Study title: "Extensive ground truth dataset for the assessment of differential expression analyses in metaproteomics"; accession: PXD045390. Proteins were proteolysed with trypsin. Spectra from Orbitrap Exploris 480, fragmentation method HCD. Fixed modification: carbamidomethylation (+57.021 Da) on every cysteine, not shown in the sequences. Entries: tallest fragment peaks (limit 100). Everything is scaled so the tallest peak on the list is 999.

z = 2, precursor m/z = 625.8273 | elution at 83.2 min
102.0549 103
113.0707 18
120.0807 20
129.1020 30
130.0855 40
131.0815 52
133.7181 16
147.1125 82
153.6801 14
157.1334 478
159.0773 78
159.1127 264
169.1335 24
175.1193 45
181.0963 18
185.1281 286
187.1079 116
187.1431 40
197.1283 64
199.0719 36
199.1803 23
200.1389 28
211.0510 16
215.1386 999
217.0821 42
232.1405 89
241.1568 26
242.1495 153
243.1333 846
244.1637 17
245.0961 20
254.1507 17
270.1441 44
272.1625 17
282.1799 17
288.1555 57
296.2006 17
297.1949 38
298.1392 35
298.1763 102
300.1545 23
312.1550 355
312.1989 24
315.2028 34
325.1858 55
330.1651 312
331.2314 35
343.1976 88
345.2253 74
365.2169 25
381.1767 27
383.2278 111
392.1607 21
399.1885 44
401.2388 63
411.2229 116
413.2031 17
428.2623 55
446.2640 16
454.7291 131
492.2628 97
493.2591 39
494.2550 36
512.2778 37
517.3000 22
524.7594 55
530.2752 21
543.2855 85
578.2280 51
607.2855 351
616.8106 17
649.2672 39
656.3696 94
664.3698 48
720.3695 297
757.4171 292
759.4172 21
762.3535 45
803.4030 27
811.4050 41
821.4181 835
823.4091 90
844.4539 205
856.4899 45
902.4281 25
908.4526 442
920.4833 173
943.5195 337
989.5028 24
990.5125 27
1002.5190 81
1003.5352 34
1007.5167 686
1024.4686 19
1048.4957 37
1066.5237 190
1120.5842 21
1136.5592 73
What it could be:
1. ALGTPM[Oxidation]FADAIK 99%
Calculated mass: 1249.6377 Da
Precursor error: +1.9 ppm
Bond coverage: 9 of 11
Neutral mass: 1249.640 Da
Order not shown by the fragments: A1-L2, A10-I11
Ion assignments:
157.1334 a2
908.4526 y8
185.1281 b2
844.4539 y8-CH4SO
1066.5237 y10
242.1495 b3
454.7291 y8 2+
343.1976 b4
147.1125 y1
1002.5190 y10-CH4SO
325.1858 b4-H2O
524.7594 y10-H2O 2+
578.2280 int. PM[Oxidation]FAD
664.3698 y6
811.4050 y7
130.0855 y1-NH3
649.2672 int. PM[Oxidation]FADA
331.2314 y3
315.2028 a4
129.1020 y1-H2O
300.1545 int. DAI
517.3000 y5
392.1607 int. PM[Oxidation]F
120.0807 imm(F)
616.8106 precursor-H2O 2+
254.1507 int. LGT-H2O
272.1625 int. LGT
446.2640 y4
Another precursor seems to contribute: LESVTLDM[Oxidation]LGR [z=2] - y1 175.1193, y2 232.1405, b2 243.1333, b3 330.1651, y3 345.2253, y4 492.2628, y5 607.2855, y6 720.3695, y7 821.4181, y8 920.4833, y9 1007.5167, y10 1136.5592